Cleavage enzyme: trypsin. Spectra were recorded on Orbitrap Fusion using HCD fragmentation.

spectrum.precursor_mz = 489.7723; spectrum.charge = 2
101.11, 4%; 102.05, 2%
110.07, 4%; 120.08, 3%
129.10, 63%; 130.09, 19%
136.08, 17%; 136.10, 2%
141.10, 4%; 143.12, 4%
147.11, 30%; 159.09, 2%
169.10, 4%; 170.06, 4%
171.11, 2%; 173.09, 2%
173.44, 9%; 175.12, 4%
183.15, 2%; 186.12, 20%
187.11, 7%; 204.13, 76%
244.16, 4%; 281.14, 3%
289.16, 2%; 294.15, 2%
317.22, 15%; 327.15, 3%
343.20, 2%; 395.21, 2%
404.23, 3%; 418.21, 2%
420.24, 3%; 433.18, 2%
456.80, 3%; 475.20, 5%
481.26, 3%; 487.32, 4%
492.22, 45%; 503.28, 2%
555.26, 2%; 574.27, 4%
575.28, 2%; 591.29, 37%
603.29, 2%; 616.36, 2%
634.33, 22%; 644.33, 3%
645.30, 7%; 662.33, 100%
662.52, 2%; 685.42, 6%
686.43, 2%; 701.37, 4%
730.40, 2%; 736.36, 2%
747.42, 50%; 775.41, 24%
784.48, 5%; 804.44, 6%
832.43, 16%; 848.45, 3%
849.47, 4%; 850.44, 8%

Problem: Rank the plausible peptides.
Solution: RGYDVAIGK (confidence 99%)

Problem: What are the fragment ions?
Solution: imm(K) = 101.11; y1-H2O = 129.10; y1-NH3 = 130.09; imm(Y) = 136.08; int(VA-CO) = 143.12; y1 = 147.11; int(VA) = 171.11; y2-H2O = 186.12; y2-NH3 = 187.11; y2 = 204.13; y5²⁺ = 244.16; y3 = 317.22; b4-NH3 = 475.20; precursor-NH3²⁺ = 481.26; y5 = 487.32; b4 = 492.22; b5-NH3 = 574.27; b5 = 591.29; a6 = 634.33; b6-NH3 = 645.30; b6 = 662.33; a7 = 747.42; b7 = 775.41; y8-H2O = 804.44; b8 = 832.43

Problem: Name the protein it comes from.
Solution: ATPase (HMPREF0397_0315, D5RAT0), residues 352 to 360.